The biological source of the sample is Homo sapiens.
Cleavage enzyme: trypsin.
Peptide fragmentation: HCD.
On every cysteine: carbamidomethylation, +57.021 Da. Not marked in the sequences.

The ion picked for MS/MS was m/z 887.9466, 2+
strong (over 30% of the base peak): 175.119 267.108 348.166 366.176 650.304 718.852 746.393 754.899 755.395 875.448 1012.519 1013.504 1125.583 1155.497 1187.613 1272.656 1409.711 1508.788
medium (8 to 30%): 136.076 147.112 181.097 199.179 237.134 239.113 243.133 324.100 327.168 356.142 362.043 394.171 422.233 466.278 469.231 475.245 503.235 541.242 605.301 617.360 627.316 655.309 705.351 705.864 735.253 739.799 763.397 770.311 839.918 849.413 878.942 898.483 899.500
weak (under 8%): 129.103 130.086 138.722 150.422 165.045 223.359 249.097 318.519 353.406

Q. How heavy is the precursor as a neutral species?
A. Using (m/z − 1.00728) × 2, the mass is 1773.879 Da.

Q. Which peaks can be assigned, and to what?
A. {"y1": 175.119, "int(VH)": 237.134, "a2": 239.113, "int(LE)": 243.133, "b2-H2O": 249.097, "b2": 267.108, "b3-H2O": 348.166, "b3": 366.176, "b4": 503.235, "y5": 617.360, "b5": 650.304, "y11^2+": 705.351, "y6": 746.393, "y12^2+": 754.899, "y12^2+ M+1": 755.395, "b6": 763.397, "y7": 875.448, "precursor-H2O^2+": 878.942, "y8": 1012.519, "y9": 1125.583, "y10": 1272.656, "y11": 1409.711, "y12": 1508.788}

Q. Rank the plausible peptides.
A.
1. HEVHFLHEESILER, high, 99%

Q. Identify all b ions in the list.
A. b2, b3, b4, b5 and b6.

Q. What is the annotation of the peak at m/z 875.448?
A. Ion: y7. m/z: 875.448. Corresponds to the last 7 residues (EESILER), charge 1+.

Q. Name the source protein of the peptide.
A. DNA mismatch repair protein Mlh1 (MLH1, P40692), residues 312 to 325.